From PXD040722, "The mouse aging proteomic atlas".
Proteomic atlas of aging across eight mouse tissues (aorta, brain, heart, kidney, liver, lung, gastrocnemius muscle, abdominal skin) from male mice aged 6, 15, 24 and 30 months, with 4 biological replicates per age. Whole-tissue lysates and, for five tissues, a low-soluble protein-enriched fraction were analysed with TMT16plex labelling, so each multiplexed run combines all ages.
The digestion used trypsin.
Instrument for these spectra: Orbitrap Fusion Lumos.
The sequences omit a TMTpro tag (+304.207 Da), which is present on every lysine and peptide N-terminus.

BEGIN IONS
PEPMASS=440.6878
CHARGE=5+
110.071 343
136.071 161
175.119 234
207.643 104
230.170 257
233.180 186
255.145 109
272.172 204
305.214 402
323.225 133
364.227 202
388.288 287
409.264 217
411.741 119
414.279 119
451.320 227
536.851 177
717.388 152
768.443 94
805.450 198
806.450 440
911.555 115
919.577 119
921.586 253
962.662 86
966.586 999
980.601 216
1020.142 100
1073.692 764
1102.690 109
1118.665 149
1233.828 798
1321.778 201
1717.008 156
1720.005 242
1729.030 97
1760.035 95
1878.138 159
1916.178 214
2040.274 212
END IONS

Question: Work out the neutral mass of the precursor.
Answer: By the relation M = (m/z − 1.00728) × 5, M is 2198.403 Da.

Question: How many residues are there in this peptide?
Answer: Length: 9 residues.

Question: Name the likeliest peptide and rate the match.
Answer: GKGDPKKPR
Conf.: 0.99

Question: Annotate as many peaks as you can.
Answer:
175.119	y1
255.145	y2-NH3
272.172	y2
305.214	cleaved tag
962.662	internal PKK
966.586	b4
1233.828	y5

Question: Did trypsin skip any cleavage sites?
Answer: The number of missed sites is 2: after K2 and K6.